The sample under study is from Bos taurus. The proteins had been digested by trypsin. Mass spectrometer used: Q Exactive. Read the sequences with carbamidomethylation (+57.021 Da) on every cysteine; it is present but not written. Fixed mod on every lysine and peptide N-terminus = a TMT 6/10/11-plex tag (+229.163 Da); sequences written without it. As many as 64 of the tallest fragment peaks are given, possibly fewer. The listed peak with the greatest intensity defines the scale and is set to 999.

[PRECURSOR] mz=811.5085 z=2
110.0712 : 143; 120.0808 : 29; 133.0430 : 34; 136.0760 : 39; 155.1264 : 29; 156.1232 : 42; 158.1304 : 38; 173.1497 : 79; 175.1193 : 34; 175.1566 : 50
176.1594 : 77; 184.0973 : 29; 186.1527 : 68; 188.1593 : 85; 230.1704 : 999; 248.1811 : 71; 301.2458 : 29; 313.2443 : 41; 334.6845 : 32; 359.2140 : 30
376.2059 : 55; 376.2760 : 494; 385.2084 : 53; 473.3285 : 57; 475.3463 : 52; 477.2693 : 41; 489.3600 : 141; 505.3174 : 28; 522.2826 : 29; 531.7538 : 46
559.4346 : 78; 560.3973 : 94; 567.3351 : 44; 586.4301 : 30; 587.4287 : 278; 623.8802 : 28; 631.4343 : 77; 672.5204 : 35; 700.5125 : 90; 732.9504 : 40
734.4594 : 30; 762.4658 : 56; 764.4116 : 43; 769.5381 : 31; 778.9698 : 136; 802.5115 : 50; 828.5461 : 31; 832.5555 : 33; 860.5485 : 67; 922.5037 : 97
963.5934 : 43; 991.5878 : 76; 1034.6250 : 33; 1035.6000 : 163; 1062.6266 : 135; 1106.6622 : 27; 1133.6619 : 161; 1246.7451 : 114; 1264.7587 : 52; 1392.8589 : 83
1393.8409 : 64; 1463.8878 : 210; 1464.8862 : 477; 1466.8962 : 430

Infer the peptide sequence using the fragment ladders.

The 2+ precursor at m/z 811.5085 corresponds to a neutral mass of 1621.002 Da.

y-ion ladder, read starting at the C-terminus, from H2O plus a proton (19.018):
y1 376.2760: +357.2582 = K(+229.16)
y2 489.3600: +113.0840 = L/I
y3 560.3973: +71.0373 = A
y4 631.4343: +71.0370 = A
y5 762.4658: +131.0315 = M
y6 922.5037: +160.0379 = C(+57.02)
y7 1035.6000: +113.0963 = L/I
Taking the last y ion from MH+ leaves 586.41 = K(+229.16) with the terminal +229.16

The b-ion series, read from the N-terminus, with a start of 1.007 (one proton):
b1 587.4287: +586.4214 = K(+229.16) with the terminal +229.16
b2 700.5125: +113.0838 = L/I
b3 860.5485: +160.0360 = C(+57.02)
b4 991.5878: +131.0393 = M
b5 1062.6266: +71.0388 = A
b6 1133.6619: +71.0353 = A
b7 1246.7451: +113.0832 = L/I
Remaining mass between the last b ion and MH+ - H2O: 357.25 = K(+229.16)

For the matched peptide, KLCMAALK, the calculated mass is 1621.003 Da. The steps do not tell L from I, so the letters chosen there are not shown by the ladders.

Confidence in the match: 0.99
Assignments: y1 376.2760 | y2 489.3600 | y3 560.3973 | y4 631.4343 | y5 762.4658 | y6 922.5037 | y7 1035.6000 | b1 587.4287 | b2 700.5125 | b3 860.5485 | b4 991.5878 | b5 1062.6266 | b6 1133.6619 | b6++ 567.3351 | b7 1246.7451 | b7++ 623.8802 | a1 559.4346 | a2 672.5204 | a3 832.5555 | a4 963.5934 | a5 1034.6250 | precursor-H2O++ 802.5115 | C(cam) immonium 133.0430 | tag ion 230.1704